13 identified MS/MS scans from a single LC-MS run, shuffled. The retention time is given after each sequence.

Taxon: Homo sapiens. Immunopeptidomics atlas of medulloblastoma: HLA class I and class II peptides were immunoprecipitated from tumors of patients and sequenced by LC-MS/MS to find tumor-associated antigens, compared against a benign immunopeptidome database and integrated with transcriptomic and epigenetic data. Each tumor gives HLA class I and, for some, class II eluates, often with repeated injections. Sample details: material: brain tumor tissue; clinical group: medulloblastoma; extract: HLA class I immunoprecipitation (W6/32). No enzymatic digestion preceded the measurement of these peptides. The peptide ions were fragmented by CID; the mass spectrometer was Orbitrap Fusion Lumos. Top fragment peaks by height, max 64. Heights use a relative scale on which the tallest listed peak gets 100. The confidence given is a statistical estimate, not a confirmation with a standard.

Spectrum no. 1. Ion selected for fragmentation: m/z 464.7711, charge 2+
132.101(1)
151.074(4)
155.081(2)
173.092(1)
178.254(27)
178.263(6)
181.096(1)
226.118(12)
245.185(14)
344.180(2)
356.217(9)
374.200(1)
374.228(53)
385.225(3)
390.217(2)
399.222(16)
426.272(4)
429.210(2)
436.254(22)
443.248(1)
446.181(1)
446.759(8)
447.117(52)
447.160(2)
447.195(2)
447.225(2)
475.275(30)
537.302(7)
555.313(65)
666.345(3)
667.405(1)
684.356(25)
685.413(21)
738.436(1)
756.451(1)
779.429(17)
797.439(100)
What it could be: {"ATAPLTELL": "99%"}
Labelled peaks: [(132.101, "y1"), (155.081, "b2-H2O"), (173.092, "b2"), (226.118, "b3-H2O"), (245.185, "y2"), (344.180, "internal LTE"), (356.217, "y3-H2O"), (374.228, "y3"), (436.254, "b5-H2O"), (475.275, "y4"), (537.302, "b6-H2O"), (555.313, "b6"), (666.345, "b7-H2O"), (667.405, "y6-H2O"), (684.356, "b7"), (685.413, "y6"), (738.436, "y7-H2O"), (756.451, "y7"), (779.429, "b8-H2O"), (797.439, "b8")]
Elution time: 73.8 minutes

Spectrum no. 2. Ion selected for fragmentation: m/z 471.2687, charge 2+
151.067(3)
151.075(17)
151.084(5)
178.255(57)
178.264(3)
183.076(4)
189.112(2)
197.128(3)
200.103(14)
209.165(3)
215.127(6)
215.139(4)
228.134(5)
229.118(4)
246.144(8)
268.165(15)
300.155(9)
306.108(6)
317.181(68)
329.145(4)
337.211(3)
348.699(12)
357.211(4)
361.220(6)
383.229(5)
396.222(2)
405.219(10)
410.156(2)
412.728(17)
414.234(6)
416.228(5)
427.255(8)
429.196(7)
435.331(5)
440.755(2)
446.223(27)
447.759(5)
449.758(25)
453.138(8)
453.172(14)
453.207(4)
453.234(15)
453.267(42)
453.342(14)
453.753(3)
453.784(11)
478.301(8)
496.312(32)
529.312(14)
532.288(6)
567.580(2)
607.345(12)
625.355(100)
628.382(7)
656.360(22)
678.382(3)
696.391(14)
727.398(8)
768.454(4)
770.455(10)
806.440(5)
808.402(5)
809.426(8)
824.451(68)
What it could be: {"ITAPIEAQV": "99%"}
Labelled peaks: [(197.128, "b2-H2O"), (200.103, "internal AQ"), (215.139, "b2"), (228.134, "y2-H2O"), (229.118, "y2-NH3"), (246.144, "y2"), (268.165, "b3-H2O"), (300.155, "y3-NH3"), (317.181, "y3"), (329.145, "internal EAQ"), (383.229, "b4"), (429.196, "y4-NH3"), (446.223, "y4"), (478.301, "b5-H2O"), (496.312, "b5"), (607.345, "b6-H2O"), (625.355, "b6"), (656.360, "y6"), (678.382, "b7-H2O"), (696.391, "b7"), (727.398, "y7"), (806.440, "b8-H2O"), (824.451, "b8")]
Elution time: 54.2 minutes

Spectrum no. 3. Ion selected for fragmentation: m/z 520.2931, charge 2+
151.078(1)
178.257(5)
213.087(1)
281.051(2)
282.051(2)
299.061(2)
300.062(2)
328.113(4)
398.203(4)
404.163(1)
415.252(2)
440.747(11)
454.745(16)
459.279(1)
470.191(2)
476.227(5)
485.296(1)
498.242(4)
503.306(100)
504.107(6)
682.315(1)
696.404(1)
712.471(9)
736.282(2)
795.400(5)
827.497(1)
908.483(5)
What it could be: {"DPDPTRLIL": "99%"}
Labelled peaks: [(213.087, "b2"), (328.113, "b3"), (398.203, "b7²⁺"), (454.745, "b8²⁺"), (682.315, "b6"), (712.471, "y6"), (795.400, "b7"), (827.497, "y7"), (908.483, "b8")]
Elution time: 63.1 minutes

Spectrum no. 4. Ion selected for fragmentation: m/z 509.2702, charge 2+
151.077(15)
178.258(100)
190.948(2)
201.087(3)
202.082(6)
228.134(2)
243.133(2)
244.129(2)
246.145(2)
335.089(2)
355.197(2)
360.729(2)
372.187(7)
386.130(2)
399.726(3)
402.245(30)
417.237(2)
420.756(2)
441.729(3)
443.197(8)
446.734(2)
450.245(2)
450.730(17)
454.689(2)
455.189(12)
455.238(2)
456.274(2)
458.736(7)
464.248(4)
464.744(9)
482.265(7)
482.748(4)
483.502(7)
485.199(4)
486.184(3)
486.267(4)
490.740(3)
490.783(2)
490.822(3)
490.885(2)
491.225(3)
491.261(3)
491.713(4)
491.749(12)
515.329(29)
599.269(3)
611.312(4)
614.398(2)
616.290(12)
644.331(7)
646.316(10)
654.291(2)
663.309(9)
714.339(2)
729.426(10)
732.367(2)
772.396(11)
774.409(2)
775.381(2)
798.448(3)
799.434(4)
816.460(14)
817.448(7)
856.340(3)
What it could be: {"SNSDVIRQV": "99%"}
Labelled peaks: [(202.082, "b2"), (228.134, "y2-H2O"), (246.145, "y2"), (386.130, "b4-H2O"), (399.726, "y7-H2O²⁺"), (402.245, "y3"), (441.729, "b8-H2O²⁺"), (450.730, "b8²⁺"), (485.199, "b5-H2O"), (486.184, "b5-NH3"), (515.329, "y4"), (599.269, "b6-NH3"), (614.398, "y5"), (616.290, "b6"), (729.426, "y6"), (772.396, "b7"), (798.448, "y7-H2O"), (799.434, "y7-NH3"), (816.460, "y7")]
Elution time: 30.8 minutes

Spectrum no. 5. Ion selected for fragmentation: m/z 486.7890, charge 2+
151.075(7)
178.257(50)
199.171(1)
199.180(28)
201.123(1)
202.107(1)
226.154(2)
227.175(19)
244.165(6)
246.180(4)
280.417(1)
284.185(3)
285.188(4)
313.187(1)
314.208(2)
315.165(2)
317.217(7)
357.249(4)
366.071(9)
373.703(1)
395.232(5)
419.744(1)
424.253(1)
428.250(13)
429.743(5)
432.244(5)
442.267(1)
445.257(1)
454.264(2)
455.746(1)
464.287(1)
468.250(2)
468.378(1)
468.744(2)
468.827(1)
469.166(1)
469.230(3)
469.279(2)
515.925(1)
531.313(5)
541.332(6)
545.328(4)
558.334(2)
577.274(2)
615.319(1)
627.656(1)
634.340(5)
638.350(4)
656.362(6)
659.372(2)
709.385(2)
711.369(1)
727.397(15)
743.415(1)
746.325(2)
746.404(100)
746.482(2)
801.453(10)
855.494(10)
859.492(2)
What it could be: {"IISQVDAKV": "99%"}
Labelled peaks: [(199.180, "a2"), (201.123, "internal IS"), (227.175, "b2"), (246.180, "y2"), (314.208, "b3"), (315.165, "internal SQV"), (317.217, "y3"), (373.703, "y7²⁺"), (424.253, "b4-H2O"), (428.250, "b8²⁺"), (432.244, "y4"), (442.267, "b4"), (531.313, "y5"), (541.332, "b5"), (638.350, "b6-H2O"), (656.362, "b6"), (659.372, "y6"), (709.385, "b7-H2O"), (727.397, "b7"), (746.404, "y7"), (855.494, "b8"), (859.492, "y8")]
Elution time: 36.9 minutes

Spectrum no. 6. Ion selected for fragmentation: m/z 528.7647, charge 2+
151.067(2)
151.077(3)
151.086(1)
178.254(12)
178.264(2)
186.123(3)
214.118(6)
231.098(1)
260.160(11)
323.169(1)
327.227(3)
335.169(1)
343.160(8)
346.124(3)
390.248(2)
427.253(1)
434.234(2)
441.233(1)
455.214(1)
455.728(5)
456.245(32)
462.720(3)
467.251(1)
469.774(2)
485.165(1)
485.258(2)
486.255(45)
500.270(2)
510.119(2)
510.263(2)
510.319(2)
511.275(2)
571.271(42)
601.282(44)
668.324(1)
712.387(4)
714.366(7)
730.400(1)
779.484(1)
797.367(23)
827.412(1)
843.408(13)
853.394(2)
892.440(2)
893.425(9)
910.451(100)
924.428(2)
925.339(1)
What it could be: {"NVEIDPEIQ": "85%", "NVELDPEIQ": "10%"}
These differ only by I and L, which have the same mass.
Labelled peaks, taking the likeliest candidate: [(186.123, "a2"), (214.118, "b2"), (260.160, "y2"), (343.160, "b3"), (455.214, "internal EIDP"), (456.245, "b4"), (486.255, "y4"), (571.271, "b5"), (601.282, "y5"), (668.324, "b6"), (714.366, "y6"), (797.367, "b7"), (843.408, "y7"), (892.440, "b8-H2O"), (893.425, "b8-NH3"), (910.451, "b8")]
Elution time: 52.8 minutes

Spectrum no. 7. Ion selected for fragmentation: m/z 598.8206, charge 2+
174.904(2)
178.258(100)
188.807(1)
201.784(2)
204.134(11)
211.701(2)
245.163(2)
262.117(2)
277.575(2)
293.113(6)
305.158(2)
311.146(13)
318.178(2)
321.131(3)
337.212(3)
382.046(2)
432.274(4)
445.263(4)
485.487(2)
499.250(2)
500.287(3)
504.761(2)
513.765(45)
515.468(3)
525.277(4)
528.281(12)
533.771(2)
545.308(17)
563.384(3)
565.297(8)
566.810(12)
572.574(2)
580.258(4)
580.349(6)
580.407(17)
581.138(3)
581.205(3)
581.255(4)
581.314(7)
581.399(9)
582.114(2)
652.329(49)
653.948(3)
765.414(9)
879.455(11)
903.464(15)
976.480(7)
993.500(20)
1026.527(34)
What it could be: {"AVFNLSDFVGK": "99%"}
Labelled peaks: [(204.134, "y2"), (262.117, "internal FN"), (318.178, "b3"), (504.761, "y9-H2O²⁺"), (513.765, "y9²⁺"), (528.281, "b5-NH3"), (545.308, "b5"), (565.297, "y5"), (652.329, "y6"), (765.414, "y7"), (879.455, "y8"), (976.480, "b9-NH3"), (993.500, "b9"), (1026.527, "y9")]
Elution time: 71.2 minutes

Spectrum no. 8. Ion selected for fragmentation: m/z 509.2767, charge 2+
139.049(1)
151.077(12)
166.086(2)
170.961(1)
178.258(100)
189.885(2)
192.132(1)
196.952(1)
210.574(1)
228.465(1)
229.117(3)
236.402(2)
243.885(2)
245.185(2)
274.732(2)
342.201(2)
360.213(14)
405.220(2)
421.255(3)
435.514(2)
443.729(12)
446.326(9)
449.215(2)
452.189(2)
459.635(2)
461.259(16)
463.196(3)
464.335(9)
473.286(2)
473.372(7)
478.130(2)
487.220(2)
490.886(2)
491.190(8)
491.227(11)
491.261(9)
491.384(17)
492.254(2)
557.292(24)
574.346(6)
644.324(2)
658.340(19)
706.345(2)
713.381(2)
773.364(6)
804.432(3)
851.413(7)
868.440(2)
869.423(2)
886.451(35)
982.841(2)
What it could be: {"NVTELTDLL": "98%"}
Labelled peaks: [(245.185, "y2"), (342.201, "y3-H2O"), (360.213, "y3"), (461.259, "y4"), (557.292, "b5"), (574.346, "y5"), (658.340, "b6"), (773.364, "b7"), (804.432, "y7"), (868.440, "b8-H2O"), (869.423, "b8-NH3"), (886.451, "b8")]
Elution time: 79.9 minutes

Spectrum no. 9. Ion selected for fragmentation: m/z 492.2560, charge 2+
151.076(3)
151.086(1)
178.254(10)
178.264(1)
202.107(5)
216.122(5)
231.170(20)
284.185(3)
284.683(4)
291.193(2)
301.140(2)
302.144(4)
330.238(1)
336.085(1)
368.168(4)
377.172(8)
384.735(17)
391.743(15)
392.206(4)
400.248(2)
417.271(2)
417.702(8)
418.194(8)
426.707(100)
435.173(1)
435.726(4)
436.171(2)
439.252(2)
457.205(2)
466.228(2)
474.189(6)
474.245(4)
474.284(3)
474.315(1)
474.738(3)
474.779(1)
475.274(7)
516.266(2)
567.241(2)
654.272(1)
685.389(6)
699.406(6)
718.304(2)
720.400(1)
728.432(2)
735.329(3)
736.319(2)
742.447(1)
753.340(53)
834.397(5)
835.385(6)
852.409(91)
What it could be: {"QPDPESVVL": "99%"}
Labelled peaks: [(231.170, "y2"), (330.238, "y3"), (417.271, "y4"), (567.241, "b5"), (654.272, "b6"), (735.329, "b7-H2O"), (736.319, "b7-NH3"), (753.340, "b7"), (834.397, "b8-H2O"), (835.385, "b8-NH3"), (852.409, "b8")]
Elution time: 56.4 minutes

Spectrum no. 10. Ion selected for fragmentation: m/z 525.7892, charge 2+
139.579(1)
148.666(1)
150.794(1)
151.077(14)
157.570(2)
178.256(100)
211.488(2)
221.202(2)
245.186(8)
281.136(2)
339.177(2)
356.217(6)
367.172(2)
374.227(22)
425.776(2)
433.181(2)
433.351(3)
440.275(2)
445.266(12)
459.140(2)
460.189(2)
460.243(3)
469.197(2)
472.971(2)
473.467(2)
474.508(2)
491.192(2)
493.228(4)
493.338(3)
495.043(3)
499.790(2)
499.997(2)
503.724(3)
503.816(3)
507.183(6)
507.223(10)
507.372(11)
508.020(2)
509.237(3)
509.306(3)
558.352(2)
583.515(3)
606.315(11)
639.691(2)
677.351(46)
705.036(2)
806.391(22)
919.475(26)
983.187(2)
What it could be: {"YVTELAELI": "99%"}
Labelled peaks: [(245.186, "y2"), (356.217, "y3-H2O"), (374.227, "y3"), (445.266, "y4"), (493.228, "b4"), (558.352, "y5"), (606.315, "b5"), (677.351, "b6"), (806.391, "b7"), (919.475, "b8")]
Elution time: 84.1 minutes

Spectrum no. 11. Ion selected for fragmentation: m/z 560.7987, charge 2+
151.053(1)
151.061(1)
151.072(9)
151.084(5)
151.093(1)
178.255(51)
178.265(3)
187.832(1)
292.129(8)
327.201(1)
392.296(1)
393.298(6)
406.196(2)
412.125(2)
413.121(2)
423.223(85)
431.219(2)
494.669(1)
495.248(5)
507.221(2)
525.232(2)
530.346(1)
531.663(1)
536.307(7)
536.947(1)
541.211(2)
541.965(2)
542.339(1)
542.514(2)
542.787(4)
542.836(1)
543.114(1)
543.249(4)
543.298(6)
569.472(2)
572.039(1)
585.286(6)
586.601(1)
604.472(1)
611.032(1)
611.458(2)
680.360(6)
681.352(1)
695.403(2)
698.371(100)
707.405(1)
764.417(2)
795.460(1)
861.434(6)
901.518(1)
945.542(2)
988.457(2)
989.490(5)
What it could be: {"EQVDLIYQL": "99%"}
Labelled peaks: [(292.129, "internal YQ"), (406.196, "y3-NH3"), (423.223, "y3"), (536.307, "y4"), (585.286, "b5"), (680.360, "b6-H2O"), (698.371, "b6"), (764.417, "y6"), (861.434, "b7"), (989.490, "b8")]
Elution time: 77.2 minutes

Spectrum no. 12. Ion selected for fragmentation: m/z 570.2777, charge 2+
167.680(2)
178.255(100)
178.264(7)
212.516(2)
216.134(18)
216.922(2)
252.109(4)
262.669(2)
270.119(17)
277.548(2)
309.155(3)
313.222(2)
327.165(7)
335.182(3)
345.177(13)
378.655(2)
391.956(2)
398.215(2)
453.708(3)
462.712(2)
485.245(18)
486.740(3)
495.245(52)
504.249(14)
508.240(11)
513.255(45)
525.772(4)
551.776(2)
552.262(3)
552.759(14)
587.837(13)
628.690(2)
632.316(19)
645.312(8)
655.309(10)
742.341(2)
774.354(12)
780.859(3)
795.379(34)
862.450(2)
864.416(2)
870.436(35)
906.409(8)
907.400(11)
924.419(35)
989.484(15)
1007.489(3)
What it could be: {"SKEYFSKHN": "99%"}
Labelled peaks: [(216.134, "b2"), (252.109, "y2-H2O"), (270.119, "y2"), (327.165, "b3-H2O"), (345.177, "b3"), (398.215, "y3"), (453.708, "y7-H2O²⁺"), (462.712, "y7²⁺"), (485.245, "y4"), (495.245, "b8-H2O²⁺"), (504.249, "b8²⁺"), (508.240, "b4"), (632.316, "y5"), (655.309, "b5"), (742.341, "b6"), (795.379, "y6"), (870.436, "b7"), (906.409, "y7-H2O"), (907.400, "y7-NH3"), (924.419, "y7"), (989.484, "b8-H2O"), (1007.489, "b8")]
Elution time: 14.2 minutes

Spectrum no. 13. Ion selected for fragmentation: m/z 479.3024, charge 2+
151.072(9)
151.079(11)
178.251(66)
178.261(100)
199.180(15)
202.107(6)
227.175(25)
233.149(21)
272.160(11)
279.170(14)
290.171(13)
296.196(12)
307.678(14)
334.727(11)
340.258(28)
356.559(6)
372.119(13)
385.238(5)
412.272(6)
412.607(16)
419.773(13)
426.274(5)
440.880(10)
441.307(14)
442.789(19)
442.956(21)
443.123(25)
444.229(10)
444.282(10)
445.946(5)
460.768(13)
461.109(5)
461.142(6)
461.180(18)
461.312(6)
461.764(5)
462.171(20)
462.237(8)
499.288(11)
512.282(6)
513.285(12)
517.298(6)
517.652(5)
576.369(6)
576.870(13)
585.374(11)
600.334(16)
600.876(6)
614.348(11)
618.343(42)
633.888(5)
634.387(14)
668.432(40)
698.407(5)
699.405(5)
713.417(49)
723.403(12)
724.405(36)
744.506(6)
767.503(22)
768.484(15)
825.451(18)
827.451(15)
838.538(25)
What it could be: {"ILITGGIVAT": "99%"}
Labelled peaks: [(199.180, "a2"), (227.175, "b2"), (272.160, "y3-H2O"), (290.171, "y3"), (340.258, "b3"), (441.307, "b4"), (499.288, "y6-H2O"), (517.298, "y6"), (600.334, "y7-H2O"), (618.343, "y7"), (668.432, "b7"), (713.417, "y8-H2O"), (767.503, "b8"), (838.538, "b9")]
Elution time: 66.2 minutes